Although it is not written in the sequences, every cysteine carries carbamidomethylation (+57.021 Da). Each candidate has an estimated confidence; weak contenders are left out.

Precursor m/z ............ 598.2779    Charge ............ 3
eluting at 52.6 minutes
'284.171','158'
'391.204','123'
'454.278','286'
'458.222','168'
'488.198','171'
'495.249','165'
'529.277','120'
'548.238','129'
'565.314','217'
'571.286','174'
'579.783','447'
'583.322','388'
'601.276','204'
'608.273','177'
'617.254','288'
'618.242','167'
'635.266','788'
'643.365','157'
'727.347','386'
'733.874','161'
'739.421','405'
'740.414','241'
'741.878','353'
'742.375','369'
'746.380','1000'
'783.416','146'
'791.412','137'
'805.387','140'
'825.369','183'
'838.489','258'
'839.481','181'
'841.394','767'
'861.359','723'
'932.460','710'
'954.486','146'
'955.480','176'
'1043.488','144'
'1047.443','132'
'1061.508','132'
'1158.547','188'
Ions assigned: y2 284.17, y4 454.28, y7-17^2 458.22, b4 488.20, y5-18 565.31, y9^2 579.78, y5 583.32, b5-18 617.25, b5-17 618.24, b5 635.27, y6 746.38, b7 861.36, y7 932.46, y8-18 1043.49, b8 1047.44, y8 1061.51, y9 1158.55
Candidate: DKN(deam)EFPEWYEGLHK
Est. probability: 0.95
PTMs: deamidation on N3 | Calculated monoisotopic mass: 1791.8104 Da | Precursor mass error: +0.8 ppm | Matched intensity: 54% | Bonds covered: 8 of 13 | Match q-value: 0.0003 | Precursor neutral mass: 1791.812 Da

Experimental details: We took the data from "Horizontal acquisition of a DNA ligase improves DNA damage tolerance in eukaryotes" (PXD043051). The origin of the sample is Adineta vaga. Sample details: material: whole animal soluble protein extract. Proteins were cut into peptides with trypsin. The peptides were measured on timsTOF Pro.